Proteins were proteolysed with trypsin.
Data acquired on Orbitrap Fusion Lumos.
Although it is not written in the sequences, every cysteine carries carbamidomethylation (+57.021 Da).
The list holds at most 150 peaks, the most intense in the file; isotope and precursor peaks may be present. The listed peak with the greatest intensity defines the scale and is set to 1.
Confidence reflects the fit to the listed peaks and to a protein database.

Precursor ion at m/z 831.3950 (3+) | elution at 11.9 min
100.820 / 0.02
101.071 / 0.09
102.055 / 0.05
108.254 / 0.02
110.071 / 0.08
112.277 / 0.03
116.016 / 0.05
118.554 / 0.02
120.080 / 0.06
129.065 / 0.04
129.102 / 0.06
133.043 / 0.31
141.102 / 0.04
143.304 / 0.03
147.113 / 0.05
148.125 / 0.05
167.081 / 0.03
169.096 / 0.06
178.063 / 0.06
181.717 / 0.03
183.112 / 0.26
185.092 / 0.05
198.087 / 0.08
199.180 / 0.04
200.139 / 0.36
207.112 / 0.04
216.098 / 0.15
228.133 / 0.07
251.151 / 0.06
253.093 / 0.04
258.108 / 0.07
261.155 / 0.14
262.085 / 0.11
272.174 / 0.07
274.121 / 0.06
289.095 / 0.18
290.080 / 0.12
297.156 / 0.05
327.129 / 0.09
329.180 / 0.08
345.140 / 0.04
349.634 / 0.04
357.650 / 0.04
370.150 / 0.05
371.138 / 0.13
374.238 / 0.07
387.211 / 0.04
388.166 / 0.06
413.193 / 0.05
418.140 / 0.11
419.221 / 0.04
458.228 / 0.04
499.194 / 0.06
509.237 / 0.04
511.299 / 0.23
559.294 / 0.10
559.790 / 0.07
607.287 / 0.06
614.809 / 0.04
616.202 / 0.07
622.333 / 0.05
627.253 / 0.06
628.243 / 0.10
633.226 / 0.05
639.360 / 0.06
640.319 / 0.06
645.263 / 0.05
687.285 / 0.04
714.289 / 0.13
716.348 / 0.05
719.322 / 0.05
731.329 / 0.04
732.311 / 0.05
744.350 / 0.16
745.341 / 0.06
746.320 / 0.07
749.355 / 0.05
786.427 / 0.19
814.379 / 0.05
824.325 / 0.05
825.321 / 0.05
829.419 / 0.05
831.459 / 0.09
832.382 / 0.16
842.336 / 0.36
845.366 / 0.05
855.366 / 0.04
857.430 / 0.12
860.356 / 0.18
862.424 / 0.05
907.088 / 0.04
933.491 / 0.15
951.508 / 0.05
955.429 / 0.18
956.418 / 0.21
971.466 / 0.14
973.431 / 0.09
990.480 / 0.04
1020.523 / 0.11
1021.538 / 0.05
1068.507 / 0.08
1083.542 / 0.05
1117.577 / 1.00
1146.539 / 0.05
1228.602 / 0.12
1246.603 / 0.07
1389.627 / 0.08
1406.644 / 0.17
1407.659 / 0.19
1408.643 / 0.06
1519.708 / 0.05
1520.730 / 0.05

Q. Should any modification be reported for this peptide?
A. No, none.

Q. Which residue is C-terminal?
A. Lysine (K)

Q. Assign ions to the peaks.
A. 147.113 (y1+ +K), 261.155 (y2+ +N), 374.238 (y3+ +L), 511.299 (y4+ +H), 639.360 (y5+ +Q), 786.427 (y6+ +F), 933.491 (y7+ +F), 1020.523 (y8+ +S), 1117.577 (y9+ +P), 559.294 (y9++), 1246.603 (y10+ +E), 1406.644 (y11+ +C), 1519.708 (y12+ +I), 228.133 (b2+ +QV), 388.166 (b3+ +C), 645.263 (b5+ +QE), 732.311 (b6+ +S), 860.356 (b7+ +Q), 973.431 (b8+ +L), 129.102 (y1-H2O+), 622.333 (y5-NH3+), 1228.602 (y10-H2O+), 614.809 (y10-H2O++), 1389.627 (y11-NH3+), 370.150 (b3-H2O+), 371.138 (b3-NH3+), 499.194 (b4-NH3+), 627.253 (b5-H2O+), 628.243 (b5-NH3+), 714.289 (b6-H2O+), 842.336 (b7-H2O+), 955.429 (b8-H2O+), 956.418 (b8-NH3+), 1068.507 (b9-H2O+), 101.071 (a1+), 200.139 (a2+), 167.081 (int. PS-H2O), 185.092 (int. PS), 198.087 (int. SQ-H2O), 216.098 (int. SQ), 251.151 (int. HL), 258.108 (int. QE), 262.085 (int. CE-CO), 274.121 (int. IC), 289.095 (int. CQ), 290.080 (int. CE), 327.129 (int. QES-H2O), 329.180 (int. SQL), 345.140 (int. QES), 413.193 (int. FQH), 418.140 (int. CQE), 607.287 (int. PSFFQ), 744.350 (int. PSFFQH), 102.055 (imm. E), 110.071 (imm. H), 120.080 (imm. F), 133.043 (imm. C(cam)), 1407.659 (y11+ M+1)

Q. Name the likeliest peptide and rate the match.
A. QVCQESQLICEPSFFQHLNK
Conf.: 99%

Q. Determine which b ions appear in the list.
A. b2, b3, b5, b6, b7 and b8.